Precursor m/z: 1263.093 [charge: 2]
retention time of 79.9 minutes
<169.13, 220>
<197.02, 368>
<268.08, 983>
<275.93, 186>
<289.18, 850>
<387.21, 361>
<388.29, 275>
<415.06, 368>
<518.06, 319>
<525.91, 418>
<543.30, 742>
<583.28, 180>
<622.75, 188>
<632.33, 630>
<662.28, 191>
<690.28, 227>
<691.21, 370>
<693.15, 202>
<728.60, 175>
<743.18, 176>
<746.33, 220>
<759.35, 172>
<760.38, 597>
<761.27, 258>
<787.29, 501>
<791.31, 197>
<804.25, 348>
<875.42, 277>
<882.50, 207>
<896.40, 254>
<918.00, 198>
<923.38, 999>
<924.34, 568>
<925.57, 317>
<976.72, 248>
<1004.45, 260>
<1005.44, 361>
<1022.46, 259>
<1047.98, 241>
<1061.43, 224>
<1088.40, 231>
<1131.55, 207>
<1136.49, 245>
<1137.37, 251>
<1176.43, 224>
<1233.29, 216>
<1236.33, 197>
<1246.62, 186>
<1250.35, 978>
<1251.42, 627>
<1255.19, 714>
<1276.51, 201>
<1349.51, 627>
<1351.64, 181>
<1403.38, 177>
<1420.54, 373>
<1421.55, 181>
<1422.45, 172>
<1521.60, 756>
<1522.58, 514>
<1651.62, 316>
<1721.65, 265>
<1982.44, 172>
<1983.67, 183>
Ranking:
1. PVAFQFNAETAVNNVYQNNDNR	firm
Modified residues: none
Elemental formula: C109H161N33O37
Calculated monoisotopic mass: 2524.1731 Da
Matched intensity: 66%
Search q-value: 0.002
Protein: Amidinotransferase family protein (HMPREF0389_00349, D6GRZ3)
Position in protein: 13-34
Taxon: Filifactor alocis
Identified fragments:
mz,ion
169.13,a2
197.02,b2
268.08,b3
289.18,y2
387.21,a4 or y3-NH3
415.06,b4
518.06,y4
543.30,b5
632.33,y5
662.28,a6
690.28,b6
743.18,y6-NH3
760.38,y6
761.27,y6 isotope
787.29,b7-NH3
804.25,b7
875.42,b8
923.38,y7
924.34,y7 isotope
1004.45,b9
1022.46,y8
1088.40,b10-NH3
1136.49,y9
1176.43,b11
1233.29,y10-NH3
1250.35,y10
1251.42,y10 isotope
1349.51,y11
1420.54,y12
1421.55,y12 isotope
1521.60,y13
1522.58,y13 isotope
1721.65,y15

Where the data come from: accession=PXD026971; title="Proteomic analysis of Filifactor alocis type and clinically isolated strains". Organism of origin: Filifactor alocis. Recorded for this sample: material: cells; medium: fastidious anaerobe agar; time: 3 days; extract: tryptic digest (PreOmics iST). The protein sample was treated with trypsin for digestion. The spectra come from Orbitrap Fusion, and fragmentation was by HCD. Low-resolution MS/MS; allow 0.5 m/z on fragment masses.